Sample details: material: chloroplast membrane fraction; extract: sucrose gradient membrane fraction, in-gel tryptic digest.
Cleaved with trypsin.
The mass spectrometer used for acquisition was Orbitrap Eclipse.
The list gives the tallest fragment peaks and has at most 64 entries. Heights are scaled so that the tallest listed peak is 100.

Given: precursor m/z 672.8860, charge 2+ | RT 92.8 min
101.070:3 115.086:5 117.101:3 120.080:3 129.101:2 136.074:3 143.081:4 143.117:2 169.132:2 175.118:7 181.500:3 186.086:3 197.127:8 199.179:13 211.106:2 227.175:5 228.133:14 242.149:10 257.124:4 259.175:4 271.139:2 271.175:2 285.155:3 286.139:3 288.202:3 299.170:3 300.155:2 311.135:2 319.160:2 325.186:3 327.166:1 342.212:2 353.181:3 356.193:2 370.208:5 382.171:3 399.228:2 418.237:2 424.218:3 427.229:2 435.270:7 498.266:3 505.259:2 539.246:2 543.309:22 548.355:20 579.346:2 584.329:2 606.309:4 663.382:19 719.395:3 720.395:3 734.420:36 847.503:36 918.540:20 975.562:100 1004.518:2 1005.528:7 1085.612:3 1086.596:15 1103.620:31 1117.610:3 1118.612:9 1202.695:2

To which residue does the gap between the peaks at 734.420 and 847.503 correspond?
They sit 113.083 apart, and that matches leucine or isoleucine (L/I) (residue mass 113.084).

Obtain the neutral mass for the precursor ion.
A neutral mass of 1343.757 Da follows from (m/z − 1.00728) × 2.

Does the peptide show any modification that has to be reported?
The answer is no.

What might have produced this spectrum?
AAVQGALADIFLR
ID confidence: 99%
Other contenders: none

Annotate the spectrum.
975.562 (y9) | 734.420 (y6) | 847.503 (y7) | 1103.620 (y10) | 543.309 (y10-H2O++) | 918.540 (y8) | 548.355 (y4) | 663.382 (y5) | 1086.596 (y10-NH3) | 228.133 (internal VQ) | 242.149 (b3) | 435.270 (y3) | 175.118 (y1) | 370.208 (b4) | 115.086 (a2) | 257.124 (internal QGA) | 143.081 (b2) | 120.080 (imm. F) | 299.170 (internal AVQ) | 498.266 (b6) | 353.181 (b4-NH3) | 1085.612 (y10-H2O) | 288.202 (y2) | 101.070 (imm. Q) | 186.086 (internal QG) | 285.155 (internal VQG) | 1202.695 (y11) | 427.229 (b5) | 342.212 (a4) | 356.193 (internal AVQG) | 271.175 (y2-NH3) | 300.155 (internal LAD)

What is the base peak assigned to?
You are looking at y9 at m/z 975.562, which corresponds to the last 9 residues (GALADIFLR), charge 1+.

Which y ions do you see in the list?
y1, y2, y3, y4, y5, y6, y7, y8, y9, y10 and y11.

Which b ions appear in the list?
b2, b3, b4, b5 and b6.

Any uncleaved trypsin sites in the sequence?
It has none.